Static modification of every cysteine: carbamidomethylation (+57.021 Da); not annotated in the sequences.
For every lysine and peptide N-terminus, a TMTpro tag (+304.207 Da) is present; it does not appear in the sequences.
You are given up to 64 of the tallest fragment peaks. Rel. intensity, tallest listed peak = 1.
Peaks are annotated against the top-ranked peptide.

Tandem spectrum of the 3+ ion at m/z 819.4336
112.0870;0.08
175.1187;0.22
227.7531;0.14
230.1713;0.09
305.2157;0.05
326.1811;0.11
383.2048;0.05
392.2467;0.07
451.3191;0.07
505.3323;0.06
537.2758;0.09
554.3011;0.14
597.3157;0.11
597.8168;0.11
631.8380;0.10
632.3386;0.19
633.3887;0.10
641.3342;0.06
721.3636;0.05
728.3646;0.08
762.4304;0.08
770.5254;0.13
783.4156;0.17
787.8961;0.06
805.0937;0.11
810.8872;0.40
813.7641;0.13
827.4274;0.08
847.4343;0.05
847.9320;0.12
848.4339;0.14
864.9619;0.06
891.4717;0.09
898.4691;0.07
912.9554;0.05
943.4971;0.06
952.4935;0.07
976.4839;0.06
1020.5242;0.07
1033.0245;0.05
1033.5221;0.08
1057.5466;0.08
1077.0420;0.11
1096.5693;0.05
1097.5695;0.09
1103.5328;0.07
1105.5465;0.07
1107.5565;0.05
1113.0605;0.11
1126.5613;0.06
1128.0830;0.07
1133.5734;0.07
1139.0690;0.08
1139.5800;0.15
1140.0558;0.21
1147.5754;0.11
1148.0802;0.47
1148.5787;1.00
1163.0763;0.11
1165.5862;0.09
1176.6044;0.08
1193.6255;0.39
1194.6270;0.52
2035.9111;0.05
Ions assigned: y1 at 175.1187 | y6 at 554.3011 | y7 at 641.3342 | y8 at 728.3646 | y9 at 827.4274 | y10 at 898.4691 | y12 at 1096.5693 | y13 at 1193.6255 | y13++ at 597.3157 | y16++ at 783.4156 | y17++ at 847.9320 | y19++ at 976.4839 | y20++ at 1033.0245 | b1 at 392.2467 | b2 at 505.3323 | b3 at 633.3887 | b4 at 762.4304 | b5 at 891.4717 | b6 at 1020.5242 | b7 at 1107.5565 | b8++ at 632.3386 | b13++ at 864.9619 | b18++ at 1057.5466 | y3-NH3 at 326.1811 | y4-NH3 at 383.2048 | y6-NH3 at 537.2758 | y13-NH3 at 1176.6044 | b19-NH3++ at 1097.5695 | precursor-NH3+++ at 813.7641 | Imm-R-NH3 at 112.0870 | cleaved tag at 305.2157 | y13++ M+1 at 597.8168 | y17++ M+1 at 848.4339 | y20++ M+1 at 1033.5221 | y13 M+1 at 1194.6270
Call: SLQEEQ(deam)SRPPTAVSSPGGPAR
Confidence in the match: 0.85
Could also be: anything else (prob. 0.15)
PTMs: deamidation on Q6
Chemical formula: C97[13C]7H171N29[15N]2O37
Calculated mass: 2455.2628 Da
Error: +6.6 ppm
Backbone bonds with an ion: 16 of 20
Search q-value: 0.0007
Organism: Homo sapiens
Precursor neutral mass: 2455.279 Da
Residues whose order the peaks leave open: P10-T11, P16-G18, P19-A20

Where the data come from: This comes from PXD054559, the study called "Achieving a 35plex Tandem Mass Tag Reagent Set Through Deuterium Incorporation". The sample analysed here came from Homo sapiens. The study extends TMTpro isobaric tagging to a 35-plex set by adding deuterium-containing reporter variants, normalising non-deuterated and deuterated channels as separate sub-plexes joined by a bridge channel. The approach was applied to compare protein expression between human cell lines and to a cysteine chemoproteomics experiment for compounds binding Pin1 cysteine-113. The digest was prepared with trypsin. Spectra were acquired by HCD fragmentation.